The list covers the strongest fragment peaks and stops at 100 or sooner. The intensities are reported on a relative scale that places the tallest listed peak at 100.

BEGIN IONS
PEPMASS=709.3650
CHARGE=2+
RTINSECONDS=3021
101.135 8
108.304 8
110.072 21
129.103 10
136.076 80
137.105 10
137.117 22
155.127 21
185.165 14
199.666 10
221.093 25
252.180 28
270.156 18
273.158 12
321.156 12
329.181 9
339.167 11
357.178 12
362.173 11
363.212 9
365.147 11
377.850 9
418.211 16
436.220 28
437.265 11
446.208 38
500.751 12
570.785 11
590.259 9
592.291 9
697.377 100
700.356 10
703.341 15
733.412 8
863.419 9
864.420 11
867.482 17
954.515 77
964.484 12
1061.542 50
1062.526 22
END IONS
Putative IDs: {"YGSGVSGIPYGQPK(+8)": "99%"}
Formula: C58[13C]6H96N14[15N]2O20
Error: +1.8 ppm
Bonds covered: 8 of 13
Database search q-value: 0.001
From protein: Sialidase-1 (NEU1, Q99519)
Position in protein: 242-255
Protein's organism: Homo sapiens
Peaks accounted for: y1 +K(+8) at 155.127 | y2 +P at 252.180 | y4 +GQ at 437.265 | y6 +PY at 697.377 | y8 +GI at 867.482 | y9 +S at 954.515 | b2 +YG at 221.093 | b4 +SG at 365.147 | y1-H2O at 137.117 | y3-NH3 at 363.212 | b5-H2O at 446.208 | b7-H2O at 590.259 | b8-H2O at 703.341 | precursor-H2O++ at 700.356 | immonium Y at 136.076

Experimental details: The sample was prepared from Homo sapiens. Gastric cancer cell lysates mixed with a heavy SILAC-labelled reference proteome, digested, peptides fractionated, and fractions analysed by LC-MS/MS on a Q Exactive. Sample details: strain: SNU-16; material: cells; health: stomach cancer; fraction: fraction 6. enzyme=trypsin. Fragmentation was carried out by HCD, with Q Exactive as the instrument.